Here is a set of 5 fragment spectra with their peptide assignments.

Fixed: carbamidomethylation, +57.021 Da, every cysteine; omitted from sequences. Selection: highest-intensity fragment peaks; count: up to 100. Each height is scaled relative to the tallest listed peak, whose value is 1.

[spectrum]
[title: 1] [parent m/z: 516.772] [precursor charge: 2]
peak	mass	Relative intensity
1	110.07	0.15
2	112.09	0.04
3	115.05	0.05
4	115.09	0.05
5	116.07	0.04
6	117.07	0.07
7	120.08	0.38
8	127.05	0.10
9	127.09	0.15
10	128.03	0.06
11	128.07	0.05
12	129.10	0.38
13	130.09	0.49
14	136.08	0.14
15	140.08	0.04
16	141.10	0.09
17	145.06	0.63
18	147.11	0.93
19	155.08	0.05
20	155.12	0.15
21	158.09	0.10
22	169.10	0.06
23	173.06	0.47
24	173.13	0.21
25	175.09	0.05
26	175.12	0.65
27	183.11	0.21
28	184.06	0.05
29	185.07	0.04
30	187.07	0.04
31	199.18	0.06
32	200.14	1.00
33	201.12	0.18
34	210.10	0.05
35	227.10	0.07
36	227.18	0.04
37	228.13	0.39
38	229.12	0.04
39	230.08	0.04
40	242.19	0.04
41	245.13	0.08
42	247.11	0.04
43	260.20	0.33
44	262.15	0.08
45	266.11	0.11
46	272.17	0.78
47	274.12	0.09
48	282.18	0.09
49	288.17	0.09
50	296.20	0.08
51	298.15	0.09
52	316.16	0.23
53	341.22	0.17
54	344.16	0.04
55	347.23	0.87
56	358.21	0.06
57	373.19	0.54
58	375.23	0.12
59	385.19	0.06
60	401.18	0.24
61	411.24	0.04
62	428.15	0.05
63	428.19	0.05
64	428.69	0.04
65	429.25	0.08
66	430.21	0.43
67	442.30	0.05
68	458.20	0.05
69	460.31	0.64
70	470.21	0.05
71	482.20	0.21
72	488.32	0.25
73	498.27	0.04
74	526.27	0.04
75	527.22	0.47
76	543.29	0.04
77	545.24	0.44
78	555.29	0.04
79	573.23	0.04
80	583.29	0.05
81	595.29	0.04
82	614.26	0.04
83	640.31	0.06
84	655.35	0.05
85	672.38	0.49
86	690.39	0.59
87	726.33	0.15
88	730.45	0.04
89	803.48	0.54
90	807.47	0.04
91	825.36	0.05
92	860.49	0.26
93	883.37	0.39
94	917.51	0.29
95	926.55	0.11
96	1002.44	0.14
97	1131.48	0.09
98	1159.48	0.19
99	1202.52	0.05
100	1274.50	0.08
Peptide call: DKWDILSR
Reliability: 90%
Modified residues: none | Chemical formula: C46H73N13O14 | Explained intensity: 15% | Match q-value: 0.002 | Neutral mass: 1031.529 Da | Cleavage: one end was not made by the enzyme | Order not fixed by the main ion series: D1-W3
Peak identities: [(175.12, "y_1 +R"), (262.15, "y_2 +S"), (375.23, "y_3 +L"), (488.32, "y_4 +I"), (430.21, "b_3 +DKW"), (545.24, "b_4 +D"), (158.09, "y_1-NH3"), (245.13, "y_2-NH3"), (358.21, "y_3-NH3"), (227.10, "b_2-NH3"), (527.22, "b_4-H2O"), (640.31, "b_5-H2O"), (112.09, "Imm-R-NH3")]

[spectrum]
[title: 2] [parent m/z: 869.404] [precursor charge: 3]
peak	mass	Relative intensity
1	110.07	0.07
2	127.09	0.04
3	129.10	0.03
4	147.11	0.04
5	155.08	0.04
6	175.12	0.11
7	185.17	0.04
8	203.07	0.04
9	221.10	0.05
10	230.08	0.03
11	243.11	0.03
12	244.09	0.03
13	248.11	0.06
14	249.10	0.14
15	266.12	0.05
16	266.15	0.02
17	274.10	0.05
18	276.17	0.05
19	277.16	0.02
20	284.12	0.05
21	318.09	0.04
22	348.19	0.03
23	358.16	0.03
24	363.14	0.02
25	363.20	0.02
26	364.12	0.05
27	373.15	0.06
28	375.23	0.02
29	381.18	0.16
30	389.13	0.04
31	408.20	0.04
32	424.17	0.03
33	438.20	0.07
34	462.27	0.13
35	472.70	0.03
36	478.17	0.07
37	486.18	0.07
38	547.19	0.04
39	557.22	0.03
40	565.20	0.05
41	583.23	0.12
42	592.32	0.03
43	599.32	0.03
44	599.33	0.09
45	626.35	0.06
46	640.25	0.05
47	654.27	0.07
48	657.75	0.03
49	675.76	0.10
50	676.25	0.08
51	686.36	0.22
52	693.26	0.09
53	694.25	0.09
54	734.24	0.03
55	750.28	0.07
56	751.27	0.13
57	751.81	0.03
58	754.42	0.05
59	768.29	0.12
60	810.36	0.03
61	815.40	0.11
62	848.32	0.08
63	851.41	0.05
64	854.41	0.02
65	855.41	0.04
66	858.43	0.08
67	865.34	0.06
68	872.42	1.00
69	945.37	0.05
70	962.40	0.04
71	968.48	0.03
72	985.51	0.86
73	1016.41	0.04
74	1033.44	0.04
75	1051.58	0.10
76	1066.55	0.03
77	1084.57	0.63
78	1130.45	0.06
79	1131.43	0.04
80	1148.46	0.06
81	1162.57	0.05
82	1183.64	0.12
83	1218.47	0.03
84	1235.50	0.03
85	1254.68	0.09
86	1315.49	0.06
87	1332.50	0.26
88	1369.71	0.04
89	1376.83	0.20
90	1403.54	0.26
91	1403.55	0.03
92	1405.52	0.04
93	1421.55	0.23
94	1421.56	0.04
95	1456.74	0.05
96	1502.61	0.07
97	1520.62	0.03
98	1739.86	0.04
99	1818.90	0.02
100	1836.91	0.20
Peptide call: QHDNSEGPPADSDAVVLGESHSVTR with an M+2 precursor
Reliability: 99%
Modified residues: none | Chemical formula: C106H166N34O43 | Explained intensity: 79% | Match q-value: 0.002 | Protein: Ras-related protein Rab-43 (LOC118266342, A0A9R0EI91) | Neutral mass: 2605.190 Da (M+2 peak) | Order not fixed by the main ion series: Q1-H2, D3-G7
Peak identities: [(175.12, "y_1 +R"), (276.17, "y_2 +T"), (375.23, "y_3 +V"), (462.27, "y_4 +S"), (599.33, "y_5 +H"), (686.36, "y_6 +S"), (815.40, "y_7 +E"), (872.42, "y_8 +G"), (985.51, "y_9 +L"), (1084.57, "y_10 +V"), (1183.64, "y_11 +V"), (592.32, "y_11^2"), (1254.68, "y_12 +A"), (1369.71, "y_13 +D"), (1456.74, "y_14 +S"), (1739.86, "y_17 +PAD"), (1836.91, "y_18 +P"), (266.12, "b_2 +QH"), (768.29, "b_7"), (865.34, "b_8 +P"), (962.40, "b_9 +P"), (1033.44, "b_10 +A"), (1148.46, "b_11 +D"), (1235.50, "b_12 +S"), (675.76, "b_13^2 +D"), (1421.56, "b_14 +A"), (1520.62, "b_15 +V"), (854.41, "y_8-H2O"), (968.48, "y_9-NH3"), (1066.55, "y_10-H2O"), (1818.90, "y_18-H2O"), (248.11, "b_2-H2O"), (249.10, "b_2-NH3"), (364.12, "b_3-NH3"), (478.17, "b_4-NH3"), (565.20, "b_5-NH3"), (693.26, "b_6-H2O"), (694.25, "b_6-NH3"), (750.28, "b_7-H2O"), (751.27, "b_7-NH3"), (848.32, "b_8-NH3"), (424.17, "b_8-H2O^2"), (945.37, "b_9-NH3"), (472.70, "b_9-H2O^2"), (1016.41, "b_10-NH3"), (1130.45, "b_11-H2O"), (1131.43, "b_11-NH3"), (1218.47, "b_12-NH3"), (1332.50, "b_13-H2O"), (1403.54, "b_14-H2O"), (1502.61, "b_15-H2O"), (751.81, "b_15-H2O^2"), (127.09, "int GP-CO"), (155.08, "int GP"), (203.07, "int DS"), (230.08, "int DN"), (266.15, "int PPA"), (274.10, "int SEG"), (284.12, "int EGP"), (318.09, "int DSD"), (381.18, "int EGPP"), (389.13, "int ADSD"), (486.18, "int PADSD"), (557.22, "int PADSDA"), (583.23, "int PPADSD"), (110.07, "Imm-H"), (855.41, "y_8-H2O isotope")]

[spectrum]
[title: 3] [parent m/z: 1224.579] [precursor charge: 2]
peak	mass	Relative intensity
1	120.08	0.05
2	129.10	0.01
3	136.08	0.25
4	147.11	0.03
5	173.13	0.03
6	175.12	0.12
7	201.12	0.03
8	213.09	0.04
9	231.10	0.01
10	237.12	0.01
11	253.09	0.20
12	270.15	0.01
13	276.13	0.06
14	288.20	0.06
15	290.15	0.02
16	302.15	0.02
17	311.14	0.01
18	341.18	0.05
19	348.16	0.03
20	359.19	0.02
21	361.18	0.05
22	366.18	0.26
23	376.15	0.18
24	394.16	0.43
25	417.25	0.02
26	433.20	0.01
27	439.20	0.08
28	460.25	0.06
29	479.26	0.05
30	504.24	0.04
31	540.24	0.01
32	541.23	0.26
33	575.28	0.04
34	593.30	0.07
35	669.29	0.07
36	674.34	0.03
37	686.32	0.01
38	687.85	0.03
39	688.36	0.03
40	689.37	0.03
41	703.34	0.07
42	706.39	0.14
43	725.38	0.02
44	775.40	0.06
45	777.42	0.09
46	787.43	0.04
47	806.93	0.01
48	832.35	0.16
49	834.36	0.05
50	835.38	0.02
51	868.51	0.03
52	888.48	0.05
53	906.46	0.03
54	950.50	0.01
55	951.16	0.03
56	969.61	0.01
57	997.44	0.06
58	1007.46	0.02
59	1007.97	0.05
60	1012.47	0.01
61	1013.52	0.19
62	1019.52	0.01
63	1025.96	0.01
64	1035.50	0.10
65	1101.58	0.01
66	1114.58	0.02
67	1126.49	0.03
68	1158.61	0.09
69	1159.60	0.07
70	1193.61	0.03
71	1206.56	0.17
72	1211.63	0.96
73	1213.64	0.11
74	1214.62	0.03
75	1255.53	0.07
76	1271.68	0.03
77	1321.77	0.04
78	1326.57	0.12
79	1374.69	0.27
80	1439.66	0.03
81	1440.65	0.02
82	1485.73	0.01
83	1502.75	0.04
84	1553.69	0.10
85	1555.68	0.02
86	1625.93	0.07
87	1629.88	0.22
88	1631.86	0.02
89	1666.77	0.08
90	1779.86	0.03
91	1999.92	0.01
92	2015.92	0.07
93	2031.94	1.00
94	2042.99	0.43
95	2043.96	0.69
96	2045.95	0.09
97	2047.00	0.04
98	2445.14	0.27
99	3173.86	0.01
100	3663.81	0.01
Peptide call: KATM(ox)STYFQYPTPELQEELR
Reliability: 90%
Modified residues: oxidation on M4 | Chemical formula: C109H166N26O36S | Explained intensity: 35% | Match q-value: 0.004 | Neutral mass: 2447.143 Da | Cleavage: one end was not made by the enzyme | Order not fixed by the main ion series: K1-F8, P13-E14, Q16-E17
Peak identities: [(175.12, "y_1 +R"), (288.20, "y_2 +L"), (417.25, "y_3 +E"), (674.34, "y_5 +QE"), (787.43, "y_6 +L"), (1013.52, "y_8 +PE"), (1114.58, "y_9 +T"), (1211.63, "y_10 +P"), (1374.69, "y_11 +Y"), (687.85, "y_11^2"), (1502.75, "y_12 +Q"), (2031.94, "b_17"), (1193.61, "y_10-H2O"), (1485.73, "y_12-NH3"), (1007.46, "b_17-H2O^2"), (1007.97, "b_17-NH3^2"), (439.20, "int YFQ"), (540.24, "int TYFQ"), (120.08, "Imm-F"), (136.08, "Imm-Y")]

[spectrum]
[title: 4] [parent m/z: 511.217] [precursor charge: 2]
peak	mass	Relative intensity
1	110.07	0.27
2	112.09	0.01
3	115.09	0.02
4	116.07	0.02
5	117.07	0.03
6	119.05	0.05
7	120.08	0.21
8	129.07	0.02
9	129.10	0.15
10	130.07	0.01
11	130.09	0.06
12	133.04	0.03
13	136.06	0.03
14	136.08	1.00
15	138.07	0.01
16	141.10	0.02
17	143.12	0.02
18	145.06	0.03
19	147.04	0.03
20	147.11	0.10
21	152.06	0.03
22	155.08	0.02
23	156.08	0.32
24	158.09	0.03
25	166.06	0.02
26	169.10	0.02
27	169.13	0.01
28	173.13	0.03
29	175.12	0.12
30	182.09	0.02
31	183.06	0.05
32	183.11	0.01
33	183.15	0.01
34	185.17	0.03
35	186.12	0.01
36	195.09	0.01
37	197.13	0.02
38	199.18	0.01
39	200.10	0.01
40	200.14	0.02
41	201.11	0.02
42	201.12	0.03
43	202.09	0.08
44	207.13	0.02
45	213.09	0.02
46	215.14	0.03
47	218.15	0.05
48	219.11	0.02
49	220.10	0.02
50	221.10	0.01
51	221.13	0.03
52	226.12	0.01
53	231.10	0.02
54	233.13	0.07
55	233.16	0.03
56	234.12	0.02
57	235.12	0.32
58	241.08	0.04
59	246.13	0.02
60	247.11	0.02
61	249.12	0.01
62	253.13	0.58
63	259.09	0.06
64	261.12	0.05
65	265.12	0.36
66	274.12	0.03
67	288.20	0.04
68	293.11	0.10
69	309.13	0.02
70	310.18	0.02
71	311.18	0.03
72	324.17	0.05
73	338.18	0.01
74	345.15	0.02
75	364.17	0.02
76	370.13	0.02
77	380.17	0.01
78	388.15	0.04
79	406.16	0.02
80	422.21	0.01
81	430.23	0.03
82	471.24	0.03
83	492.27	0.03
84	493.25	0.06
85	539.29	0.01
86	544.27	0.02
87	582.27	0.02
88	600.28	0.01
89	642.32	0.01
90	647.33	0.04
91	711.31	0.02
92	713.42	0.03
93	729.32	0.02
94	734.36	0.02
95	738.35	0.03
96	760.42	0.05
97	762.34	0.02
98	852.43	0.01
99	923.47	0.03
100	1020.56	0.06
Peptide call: YEEEFAPH
Reliability: 99%
Modified residues: none | Chemical formula: C47H60N10O16 | Explained intensity: 60% | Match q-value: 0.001 | Neutral mass: 1020.419 Da | Cleavage: one end was not made by the enzyme | Order not fixed by the main ion series: Y1-E2
Peak identities: [(156.08, "y_1 +H"), (253.13, "y_2 +P"), (324.17, "y_3 +A"), (471.24, "y_4 +F"), (600.28, "y_5 +E"), (729.32, "y_6 +E"), (293.11, "b_2 +YE"), (138.07, "y_1-H2O"), (235.12, "y_2-H2O"), (582.27, "y_5-H2O"), (711.31, "y_6-H2O"), (265.12, "a_2"), (141.10, "int AP-CO"), (169.10, "int AP"), (219.11, "int FA"), (241.08, "int EE-H2O"), (259.09, "int EE"), (388.15, "int EEF-H2O"), (406.16, "int EEF"), (110.07, "Imm-H"), (120.08, "Imm-F"), (136.08, "Imm-Y")]

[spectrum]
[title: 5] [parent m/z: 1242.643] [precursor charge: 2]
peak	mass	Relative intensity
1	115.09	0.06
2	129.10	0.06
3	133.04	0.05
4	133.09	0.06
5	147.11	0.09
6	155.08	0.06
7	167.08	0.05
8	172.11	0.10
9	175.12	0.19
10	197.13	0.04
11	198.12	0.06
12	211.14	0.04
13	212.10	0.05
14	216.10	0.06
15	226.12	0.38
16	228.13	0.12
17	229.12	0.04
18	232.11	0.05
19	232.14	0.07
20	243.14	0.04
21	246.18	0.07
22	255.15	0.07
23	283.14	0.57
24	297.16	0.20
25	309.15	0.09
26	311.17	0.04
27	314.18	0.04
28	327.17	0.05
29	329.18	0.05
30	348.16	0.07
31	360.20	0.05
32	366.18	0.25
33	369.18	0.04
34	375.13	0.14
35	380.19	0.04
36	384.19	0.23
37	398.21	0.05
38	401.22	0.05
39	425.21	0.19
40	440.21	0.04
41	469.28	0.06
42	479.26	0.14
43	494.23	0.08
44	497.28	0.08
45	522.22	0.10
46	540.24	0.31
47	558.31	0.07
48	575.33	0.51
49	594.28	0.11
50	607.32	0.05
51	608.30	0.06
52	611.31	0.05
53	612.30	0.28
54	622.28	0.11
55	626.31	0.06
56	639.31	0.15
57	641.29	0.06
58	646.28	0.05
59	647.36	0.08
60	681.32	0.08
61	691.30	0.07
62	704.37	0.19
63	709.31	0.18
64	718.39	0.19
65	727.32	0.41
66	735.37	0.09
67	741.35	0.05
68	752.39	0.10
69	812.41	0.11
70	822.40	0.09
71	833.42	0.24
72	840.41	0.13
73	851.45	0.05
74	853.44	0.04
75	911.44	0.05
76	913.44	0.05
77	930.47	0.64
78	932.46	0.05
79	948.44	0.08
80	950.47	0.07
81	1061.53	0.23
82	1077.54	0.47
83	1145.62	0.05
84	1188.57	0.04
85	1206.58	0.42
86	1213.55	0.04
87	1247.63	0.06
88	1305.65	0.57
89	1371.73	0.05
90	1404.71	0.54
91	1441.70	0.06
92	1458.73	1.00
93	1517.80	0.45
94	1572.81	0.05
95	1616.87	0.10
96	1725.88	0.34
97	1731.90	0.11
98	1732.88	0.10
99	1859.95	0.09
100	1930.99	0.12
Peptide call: LNTPQAQDVIVVEFPEEPLW(kyn)R
Reliability: 90%
Modified residues: oxidation to kynurenine on W20 | Chemical formula: C113H174N28O35 | Explained intensity: 44% | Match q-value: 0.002 | Neutral mass: 2483.271 Da | Order not fixed by the main ion series: L1-N2, P4-Q5, P18-W20
Peak identities: [(175.12, "y_1 +R"), (575.33, "y_4 +PLW(kyn)"), (704.37, "y_5 +E"), (833.42, "y_6 +E"), (930.47, "y_7 +P"), (1077.54, "y_8 +F"), (1206.58, "y_9 +E"), (1305.65, "y_10 +V"), (1404.71, "y_11 +V"), (1517.80, "y_12 +I"), (1616.87, "y_13 +V"), (1731.90, "y_14 +D"), (1859.95, "y_15 +Q"), (1930.99, "y_16 +A"), (228.13, "b_2 +LN"), (329.18, "b_3 +T"), (348.16, "y_2-NH3"), (558.31, "y_4-NH3"), (913.44, "y_7-NH3"), (1188.57, "y_9-H2O"), (311.17, "b_3-H2O"), (607.32, "b_6-H2O"), (608.30, "b_6-NH3"), (950.47, "b_9-NH3"), (297.16, "int PQA"), (309.15, "int TPQ-H2O"), (327.17, "int TPQ"), (398.21, "int TPQA"), (401.22, "int PLW(kyn)"), (425.21, "int PQAQ"), (540.24, "int PQAQD"), (639.31, "int PQAQDV")]

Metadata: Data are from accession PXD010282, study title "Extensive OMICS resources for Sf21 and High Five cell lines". Species listed for the study: Spodoptera frugiperda and Trichoplusia ni. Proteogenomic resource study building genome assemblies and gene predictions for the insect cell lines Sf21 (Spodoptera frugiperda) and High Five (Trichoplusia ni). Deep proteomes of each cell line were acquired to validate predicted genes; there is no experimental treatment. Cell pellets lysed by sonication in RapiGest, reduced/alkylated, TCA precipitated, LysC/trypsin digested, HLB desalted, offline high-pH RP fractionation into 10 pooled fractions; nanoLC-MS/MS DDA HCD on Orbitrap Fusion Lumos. Protease used: trypsin. The software merged each recognised isotope cluster into one peak at charge 1.